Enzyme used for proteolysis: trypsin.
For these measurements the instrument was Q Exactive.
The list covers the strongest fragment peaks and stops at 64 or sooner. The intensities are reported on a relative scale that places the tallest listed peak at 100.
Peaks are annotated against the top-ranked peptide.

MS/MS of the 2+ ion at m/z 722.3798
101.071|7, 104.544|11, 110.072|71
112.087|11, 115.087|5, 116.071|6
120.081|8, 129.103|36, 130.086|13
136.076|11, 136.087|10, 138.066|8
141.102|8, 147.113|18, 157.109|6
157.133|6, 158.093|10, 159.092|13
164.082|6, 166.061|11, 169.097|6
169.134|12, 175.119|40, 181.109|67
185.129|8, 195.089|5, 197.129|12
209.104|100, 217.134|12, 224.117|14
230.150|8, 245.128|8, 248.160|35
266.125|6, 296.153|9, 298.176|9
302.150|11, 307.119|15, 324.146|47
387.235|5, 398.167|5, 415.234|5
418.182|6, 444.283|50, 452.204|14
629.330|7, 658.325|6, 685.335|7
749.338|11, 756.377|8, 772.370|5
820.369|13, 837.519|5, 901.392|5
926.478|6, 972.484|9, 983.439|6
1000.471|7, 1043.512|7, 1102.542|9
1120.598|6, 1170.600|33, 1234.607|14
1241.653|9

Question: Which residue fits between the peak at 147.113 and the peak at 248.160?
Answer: The spacing comes out at 101.047. That corresponds to threonine (T), residue mass 101.048.

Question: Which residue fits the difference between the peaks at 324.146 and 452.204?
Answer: The two peaks differ by 128.058; this matches glutamine (Q), residue mass 128.059.

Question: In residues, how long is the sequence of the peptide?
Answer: Residue count: 12.

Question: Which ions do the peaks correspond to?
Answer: 147.11 [y1], 248.16 [y2], 444.28 [y4], 1120.60 [y10], 629.33 [y11++], 324.15 [b2], 452.20 [b3], 901.39 [b7], 1000.47 [b8], 129.10 [y1-H2O], 130.09 [y1-NH3], 230.15 [y2-H2O], 983.44 [b8-NH3], 296.15 [a2], 298.18 [int(PVT)], 101.07 [imm(Q)], 110.07 [imm(H)], 136.08 [imm(Y)], 159.09 [imm(W)]

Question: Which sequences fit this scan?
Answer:
* WHQQTGYVPVTK [good]

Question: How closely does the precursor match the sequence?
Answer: Since the calculated m/z is 722.3726, the error works out to +10.0 ppm.

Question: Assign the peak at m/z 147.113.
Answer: That's y1 at m/z 147.113, in other words the last residue (K), charge 1+.